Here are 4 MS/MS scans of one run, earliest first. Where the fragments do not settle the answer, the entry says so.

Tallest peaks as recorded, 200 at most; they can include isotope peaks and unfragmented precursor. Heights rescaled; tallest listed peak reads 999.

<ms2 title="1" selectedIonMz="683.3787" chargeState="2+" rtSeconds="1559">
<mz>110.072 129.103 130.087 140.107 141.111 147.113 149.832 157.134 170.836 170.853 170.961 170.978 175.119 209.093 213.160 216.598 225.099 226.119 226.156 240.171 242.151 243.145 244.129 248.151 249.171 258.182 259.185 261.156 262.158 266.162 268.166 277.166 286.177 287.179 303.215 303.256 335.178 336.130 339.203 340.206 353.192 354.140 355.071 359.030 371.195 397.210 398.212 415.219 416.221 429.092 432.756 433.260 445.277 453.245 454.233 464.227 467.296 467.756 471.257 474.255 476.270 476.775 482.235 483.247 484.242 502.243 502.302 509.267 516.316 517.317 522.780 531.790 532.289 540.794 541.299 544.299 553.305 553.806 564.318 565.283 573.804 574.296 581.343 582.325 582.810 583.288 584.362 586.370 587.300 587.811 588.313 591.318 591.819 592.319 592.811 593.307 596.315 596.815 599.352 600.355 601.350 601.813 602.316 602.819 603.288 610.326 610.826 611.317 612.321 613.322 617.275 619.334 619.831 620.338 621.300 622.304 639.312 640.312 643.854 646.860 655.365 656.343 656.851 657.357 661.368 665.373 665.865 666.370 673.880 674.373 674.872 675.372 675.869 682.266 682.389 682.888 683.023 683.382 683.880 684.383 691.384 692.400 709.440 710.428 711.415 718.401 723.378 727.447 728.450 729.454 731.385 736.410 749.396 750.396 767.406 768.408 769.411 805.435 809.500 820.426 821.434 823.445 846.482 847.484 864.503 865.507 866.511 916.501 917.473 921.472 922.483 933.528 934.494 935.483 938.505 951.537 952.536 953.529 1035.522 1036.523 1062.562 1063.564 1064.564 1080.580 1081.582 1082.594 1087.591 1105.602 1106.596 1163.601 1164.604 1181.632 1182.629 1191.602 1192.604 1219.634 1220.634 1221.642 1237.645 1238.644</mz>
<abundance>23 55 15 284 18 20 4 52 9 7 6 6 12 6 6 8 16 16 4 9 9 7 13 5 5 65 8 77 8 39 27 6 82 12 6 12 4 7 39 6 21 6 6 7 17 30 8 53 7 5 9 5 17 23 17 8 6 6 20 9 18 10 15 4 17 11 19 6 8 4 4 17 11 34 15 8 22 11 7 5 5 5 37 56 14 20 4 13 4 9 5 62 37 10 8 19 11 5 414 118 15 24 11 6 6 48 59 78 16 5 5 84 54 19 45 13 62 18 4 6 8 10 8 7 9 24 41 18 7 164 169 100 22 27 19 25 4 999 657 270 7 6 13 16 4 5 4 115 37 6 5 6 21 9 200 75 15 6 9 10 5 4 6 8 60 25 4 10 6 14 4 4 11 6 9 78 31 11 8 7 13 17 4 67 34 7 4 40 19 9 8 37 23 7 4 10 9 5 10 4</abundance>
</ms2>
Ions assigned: 683.382 -> precursor^2 | 683.880 -> precursor^2 13C | 599.352 -> y5 | 684.383 -> precursor^2 13C2 | 767.406 -> b6 | 674.872 -> precursor-NH3^2 | 674.373 -> precursor-H2O^2 | 600.355 -> y5 13C | 727.447 -> y6 | 675.372 -> precursor-NH3^2 13C | 286.177 -> b2 | 951.537 -> y8 | 611.317 -> a5 | 261.156 -> y2 | 768.408 -> b6 13C | 1080.580 -> y9 | 258.182 -> a2 | 639.312 -> b5 | 591.318 -> y10^2 | 864.503 -> y7 | 610.826 -> b10^2 13C | 582.325 -> y5-NH3 | 129.103 -> y1-H2O | 415.219 -> b3 | 157.134 -> a1 | 610.326 -> b10^2 | 621.300 -> b5-H2O | 1105.602 -> b9 | 339.203 -> PGK(prop) internal | 266.162 -> HK internal | 1181.632 -> y10 | 728.450 -> y6 13C | 591.819 -> y10^2 13C | 1081.582 -> y9 13C | 540.794 -> y9^2 | 952.536 -> y8 13C | 397.210 -> b3-H2O | 268.166 -> b2-H2O | 865.507 -> y7 13C | 601.813 -> b10-NH3^2 | 110.072 -> H immonium | 453.245 -> PGK(prop)N internal | 1182.629 -> y10 13C | 553.305 -> b9^2 | 675.869 -> precursor-NH3^2 13C2 | 353.192 -> SHK internal | 749.396 -> b6-H2O | 147.113 -> y1 | 1106.596 -> b9 13C | 502.302 -> y4 | 640.312 -> b5 13C | 476.270 -> y8^2 | 484.242 -> b4-H2O | 445.277 -> y3 | 531.790 -> y9-H2O^2 | 612.321 -> a5 13C | 225.099 -> SH internal | 541.299 -> y9^2 13C | 769.411 -> b6 13C2 | 130.087 -> y1-NH3 | 482.235 -> ESHK internal | 582.810 -> y10-NH3^2 | 921.472 -> b8 | 622.304 -> b5-H2O 13C | 1062.562 -> y9-H2O | 244.129 -> y2-NH3 | 287.179 -> b2 13C | 602.316 -> b10-NH3^2 13C | 553.806 -> b9^2 13C | 532.289 -> y9-H2O^2 13C | 476.775 -> y8^2 13C | 592.319 -> y10^2 13C2 | 1219.634 -> b10 | 1220.634 -> b10 13C | 750.396 -> b6-H2O 13C | 242.151 -> GK(prop) internal | 432.756 -> y7^2 | 262.158 -> y2 13C | 544.299 -> b9-H2O^2 | 259.185 -> a2 13C | 398.212 -> b3-H2O 13C | 847.484 -> y7-NH3 | 1082.594 -> y9 13C2 | 416.221 -> b3 13C | 243.145 -> y2-H2O | 336.130 -> ESH-H2O internal | 467.296 -> KPGK(prop) internal | 729.454 -> y6 13C2 | 340.206 -> PGK(prop) internal 13C | 467.756 -> y8-NH3^2 | 602.819 -> b10-NH3^2 13C2 | 354.140 -> ESH internal | 433.260 -> y7^2 13C | 1221.642 -> b10 13C2 | 613.322 -> a5 13C2 | 1087.591 -> b9-H2O | 226.156 -> KP internal | 922.483 -> b8 13C | 933.528 -> y8-H2O | 866.511 -> y7 13C2
Putative IDs:
- K(prop)TESHKPGK(prop)NK: likely
- (prop)-KTESHKPGK(prop)NK: long shot
The fragments leave the site open.
Protein's organism: Homo sapiens

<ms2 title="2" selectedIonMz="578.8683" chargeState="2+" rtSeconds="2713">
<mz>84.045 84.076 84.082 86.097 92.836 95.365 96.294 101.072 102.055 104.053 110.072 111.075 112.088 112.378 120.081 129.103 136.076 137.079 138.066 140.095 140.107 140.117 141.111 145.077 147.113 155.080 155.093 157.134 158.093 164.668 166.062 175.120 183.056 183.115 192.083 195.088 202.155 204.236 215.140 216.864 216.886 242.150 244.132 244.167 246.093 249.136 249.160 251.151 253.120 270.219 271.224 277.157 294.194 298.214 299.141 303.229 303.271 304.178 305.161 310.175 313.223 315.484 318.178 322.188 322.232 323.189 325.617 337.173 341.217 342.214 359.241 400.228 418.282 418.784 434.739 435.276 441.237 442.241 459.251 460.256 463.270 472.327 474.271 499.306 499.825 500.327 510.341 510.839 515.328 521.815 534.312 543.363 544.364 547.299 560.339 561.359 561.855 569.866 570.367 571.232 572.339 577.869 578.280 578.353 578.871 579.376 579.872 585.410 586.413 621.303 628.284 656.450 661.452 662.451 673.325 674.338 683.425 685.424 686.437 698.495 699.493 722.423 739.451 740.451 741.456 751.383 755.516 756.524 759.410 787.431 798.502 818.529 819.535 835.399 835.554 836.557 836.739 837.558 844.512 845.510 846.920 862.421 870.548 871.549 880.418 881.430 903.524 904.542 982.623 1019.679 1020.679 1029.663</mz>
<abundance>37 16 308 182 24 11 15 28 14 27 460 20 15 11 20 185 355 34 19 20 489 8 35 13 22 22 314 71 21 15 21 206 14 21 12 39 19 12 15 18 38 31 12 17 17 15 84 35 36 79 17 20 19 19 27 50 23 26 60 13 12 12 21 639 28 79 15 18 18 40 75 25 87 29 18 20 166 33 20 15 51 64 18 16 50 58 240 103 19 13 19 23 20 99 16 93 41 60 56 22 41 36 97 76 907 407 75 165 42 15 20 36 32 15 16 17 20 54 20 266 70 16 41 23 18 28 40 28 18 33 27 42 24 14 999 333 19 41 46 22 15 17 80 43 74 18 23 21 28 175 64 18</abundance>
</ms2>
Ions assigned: 835.554 -> y6 | 578.871 -> precursor^2 | 322.188 -> b2 | 110.072 -> H immonium | 579.376 -> precursor^2 13C | 836.557 -> y6 13C | 698.495 -> y5 | 510.341 -> y7^2 | 175.120 -> y1 | 86.097 -> L/I immonium | 1019.679 -> y7 | 441.237 -> b3-H2O | 585.410 -> y4 | 510.839 -> y7^2 13C | 418.282 -> y6^2 | 270.219 -> IK(prop)-CO internal | 323.189 -> b2 13C | 359.241 -> y2 | 699.493 -> y5 13C | 472.327 -> y3 | 1020.679 -> y7 13C | 305.161 -> b2-NH3 | 569.866 -> precursor-H2O^2 | 570.367 -> precursor-H2O^2 13C | 685.424 -> b5 | 586.413 -> y4 13C | 818.529 -> y6-NH3 | 837.558 -> y6 13C2 | 342.214 -> y2-NH3 | 251.151 -> HL internal | 442.241 -> b3-H2O 13C | 418.784 -> y6^2 13C | 982.623 -> b7 | 798.502 -> b6 | 304.178 -> b2-H2O | 819.535 -> y6-NH3 13C | 158.093 -> y1-NH3 | 435.276 -> K(prop)HL internal | 459.251 -> b3 | 111.075 -> H immonium 13C | 294.194 -> a2 | 298.214 -> IK(prop) internal | 271.224 -> IK(prop)-CO internal 13C | 112.088 -> R-NH3 immonium
Putative IDs:
- HK(prop)HLLIK(prop)R: very likely
Matched intensity: 59%
Bond coverage: 7 of 7
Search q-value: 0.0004
Protein's organism: Homo sapiens

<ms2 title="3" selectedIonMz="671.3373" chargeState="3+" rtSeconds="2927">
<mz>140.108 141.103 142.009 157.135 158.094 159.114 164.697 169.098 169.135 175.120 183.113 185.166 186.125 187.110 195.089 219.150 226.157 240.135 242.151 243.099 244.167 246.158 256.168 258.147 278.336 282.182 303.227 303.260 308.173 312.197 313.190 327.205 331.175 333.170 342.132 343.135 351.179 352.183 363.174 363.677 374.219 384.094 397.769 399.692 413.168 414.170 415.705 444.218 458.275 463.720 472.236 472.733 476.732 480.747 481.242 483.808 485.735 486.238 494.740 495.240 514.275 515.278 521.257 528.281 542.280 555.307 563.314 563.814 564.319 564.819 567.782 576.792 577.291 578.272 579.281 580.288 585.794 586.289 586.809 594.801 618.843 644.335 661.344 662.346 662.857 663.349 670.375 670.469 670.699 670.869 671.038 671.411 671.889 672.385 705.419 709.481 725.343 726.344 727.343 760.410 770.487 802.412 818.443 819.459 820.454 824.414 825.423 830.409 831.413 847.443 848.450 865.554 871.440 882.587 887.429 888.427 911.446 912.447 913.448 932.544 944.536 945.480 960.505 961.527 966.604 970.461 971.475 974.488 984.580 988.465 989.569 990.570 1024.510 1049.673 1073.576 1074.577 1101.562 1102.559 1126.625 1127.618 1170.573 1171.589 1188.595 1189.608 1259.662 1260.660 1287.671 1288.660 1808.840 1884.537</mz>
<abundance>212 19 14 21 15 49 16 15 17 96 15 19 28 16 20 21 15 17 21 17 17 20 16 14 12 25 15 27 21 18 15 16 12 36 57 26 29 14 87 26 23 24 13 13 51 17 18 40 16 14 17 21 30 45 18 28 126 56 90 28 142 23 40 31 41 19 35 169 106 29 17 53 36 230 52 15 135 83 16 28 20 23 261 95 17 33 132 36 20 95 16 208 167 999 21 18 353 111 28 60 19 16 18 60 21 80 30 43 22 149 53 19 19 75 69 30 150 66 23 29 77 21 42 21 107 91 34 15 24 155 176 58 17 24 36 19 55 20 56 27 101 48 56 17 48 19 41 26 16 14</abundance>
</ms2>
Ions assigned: 725.343 -> y6 | 661.344 -> y6-CH4SO | 578.272 -> y5 | 988.465 -> b9 | 911.446 -> y8 | 847.443 -> y8-CH4SO | 514.275 -> y5-CH4SO | 585.794 -> b11-H2O^2 | 485.735 -> b9-H2O^2 | 726.344 -> y6 13C | 1170.573 -> b11-H2O | 175.120 -> y1 | 662.346 -> y6-CH4SO 13C | 970.461 -> b9-H2O | 494.740 -> b9^2 | 363.174 -> y6^2 | 824.414 -> y7 | 887.429 -> b8 | 912.447 -> y8 13C | 760.410 -> y7-CH4SO | 486.238 -> b9-H2O^2 13C | 1188.595 -> b11 | 1101.562 -> b10 | 848.450 -> y8-CH4SO 13C | 159.114 -> SV-CO internal | 1259.662 -> a12 | 830.409 -> b7 | 1287.671 -> b12 | 542.280 -> b10-H2O^2 | 444.218 -> b8^2 | 521.257 -> y4 | 663.349 -> y6-CH4SO 13C2 | 888.427 -> b8 13C | 825.423 -> y7 13C | 594.801 -> b11^2 | 495.240 -> b9^2 13C | 727.343 -> y6 13C2 | 363.677 -> y6^2 13C | 374.219 -> y3 | 515.278 -> y5-CH4SO 13C | 644.335 -> b12^2 | 913.448 -> y8 13C2 | 831.413 -> b7 13C | 157.135 -> a1 | 246.158 -> y2 | 1102.559 -> b10 13C | 1260.660 -> a12 13C | 415.705 -> b7^2 | 1189.608 -> b11 13C | 187.110 -> SV internal | 802.412 -> a7 | 169.098 -> SV-H2O internal | 158.094 -> y1-NH3 | 331.175 -> y6-CH4SO^2
Putative IDs:
- K(prop)DDRTGTGTLSVFGM(ox)QAR: very likely
Matched intensity: 44%
Bond coverage: 11 of 17
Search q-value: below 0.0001
Protein's organism: Homo sapiens

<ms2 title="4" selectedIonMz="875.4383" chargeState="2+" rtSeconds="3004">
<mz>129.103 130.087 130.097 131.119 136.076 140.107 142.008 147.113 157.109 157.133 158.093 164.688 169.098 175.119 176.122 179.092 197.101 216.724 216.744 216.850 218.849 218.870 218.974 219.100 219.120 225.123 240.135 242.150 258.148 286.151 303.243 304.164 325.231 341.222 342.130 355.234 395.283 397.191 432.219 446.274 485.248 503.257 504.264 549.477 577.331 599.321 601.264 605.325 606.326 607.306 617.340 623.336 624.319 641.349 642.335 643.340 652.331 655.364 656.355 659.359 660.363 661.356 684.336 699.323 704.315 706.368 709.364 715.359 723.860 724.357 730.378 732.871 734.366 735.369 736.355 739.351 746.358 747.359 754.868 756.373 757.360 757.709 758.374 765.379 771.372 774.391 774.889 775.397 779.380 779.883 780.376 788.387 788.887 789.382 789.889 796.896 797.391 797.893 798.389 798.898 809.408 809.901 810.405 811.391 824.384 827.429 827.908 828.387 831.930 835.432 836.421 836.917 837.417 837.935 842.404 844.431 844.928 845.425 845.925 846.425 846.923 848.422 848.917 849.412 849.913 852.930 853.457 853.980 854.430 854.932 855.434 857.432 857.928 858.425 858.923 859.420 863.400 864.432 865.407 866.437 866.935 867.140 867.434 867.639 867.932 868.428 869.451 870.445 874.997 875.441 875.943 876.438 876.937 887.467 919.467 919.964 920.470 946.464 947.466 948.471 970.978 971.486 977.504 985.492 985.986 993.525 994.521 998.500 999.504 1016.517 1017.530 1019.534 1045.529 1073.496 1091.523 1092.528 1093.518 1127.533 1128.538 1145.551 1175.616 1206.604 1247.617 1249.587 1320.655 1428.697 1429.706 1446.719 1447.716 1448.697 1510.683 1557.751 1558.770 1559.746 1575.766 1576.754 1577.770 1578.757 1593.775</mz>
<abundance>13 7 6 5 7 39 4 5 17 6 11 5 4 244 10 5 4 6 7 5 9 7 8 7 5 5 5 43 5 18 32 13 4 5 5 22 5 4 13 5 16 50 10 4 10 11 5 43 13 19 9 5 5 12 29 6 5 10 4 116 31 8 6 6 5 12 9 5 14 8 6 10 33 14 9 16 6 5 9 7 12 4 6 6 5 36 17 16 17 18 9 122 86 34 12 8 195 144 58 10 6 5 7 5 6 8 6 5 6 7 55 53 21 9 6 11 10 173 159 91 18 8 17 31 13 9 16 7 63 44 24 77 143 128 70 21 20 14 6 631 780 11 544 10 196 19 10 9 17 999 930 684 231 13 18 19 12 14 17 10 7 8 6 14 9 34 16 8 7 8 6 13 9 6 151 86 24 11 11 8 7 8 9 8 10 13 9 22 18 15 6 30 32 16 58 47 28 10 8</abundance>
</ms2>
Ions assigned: 875.441 -> precursor^2 | 875.943 -> precursor^2 13C | 866.935 -> precursor-NH3^2 | 876.438 -> precursor^2 13C2 | 866.437 -> precursor-H2O^2 | 867.434 -> precursor-NH3^2 13C | 175.119 -> y1 | 876.937 -> precursor^2 13C3 | 867.932 -> precursor-NH3^2 13C2 | 1091.523 -> b9 | 788.387 -> b13^2 | 659.359 -> y5 | 788.887 -> b13^2 13C | 1092.528 -> b9 13C | 1575.766 -> b13 | 503.257 -> y4 | 605.325 -> b5 | 242.150 -> b2 | 774.391 -> y6 | 789.382 -> b13^2 13C2 | 734.366 -> b6 | 660.363 -> y5 13C | 1557.751 -> b13-H2O | 642.335 -> y5-NH3 | 355.234 -> b3 | 1446.719 -> b12 | 863.400 -> b7 | 868.428 -> precursor-NH3^2 13C3 | 1447.716 -> b12 13C | 286.151 -> y2-H2O | 779.883 -> b13-NH3^2 | 157.109 -> y1-H2O | 779.380 -> b13-H2O^2 | 485.248 -> y4-H2O | 775.397 -> y6 13C | 723.860 -> b12^2 | 735.369 -> b6 13C | 887.467 -> y7 | 606.326 -> b5 13C | 1428.697 -> b12-H2O | 304.164 -> y2 | 432.219 -> y3 | 757.360 -> y6-NH3 | 789.889 -> b13^2 13C3 | 641.349 -> y5-H2O | 158.093 -> y1-NH3 | 1128.538 -> y9-NH3 | 1127.533 -> y9-H2O | 504.264 -> y4 13C | 577.331 -> a5 | 176.122 -> y1 13C | 869.451 -> y7-H2O | 1429.706 -> b12-H2O 13C | 754.868 -> y12^2 | 1247.617 -> b10 | 998.500 -> y8-H2O | 724.357 -> b12^2 13C | 1145.551 -> y9 | 1016.517 -> y8 | 756.373 -> y6-H2O | 999.504 -> y8-H2O 13C | 746.358 -> y12-NH3^2 | 1073.496 -> b9-H2O | 643.340 -> y5-NH3 13C | 1017.530 -> y8 13C | 225.123 -> b2-NH3 | 715.359 -> b12-NH3^2 | 624.319 -> b10^2
Putative IDs:
- IQLVEEELDRAQER and a sodium ion in place of a proton (+21.982 Da), position not fixed by the fragments: very likely

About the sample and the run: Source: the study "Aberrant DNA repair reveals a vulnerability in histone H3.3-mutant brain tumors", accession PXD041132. Biological source: Homo sapiens. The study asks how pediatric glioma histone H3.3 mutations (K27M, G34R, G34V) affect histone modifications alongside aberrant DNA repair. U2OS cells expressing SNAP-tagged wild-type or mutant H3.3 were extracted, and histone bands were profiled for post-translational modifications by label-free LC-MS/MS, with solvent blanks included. Sample details: strain: U2OS; material: cells (histone gel bands from total extract). The proteins had been digested by trypsin. Instrument: Q Exactive HF, HCD.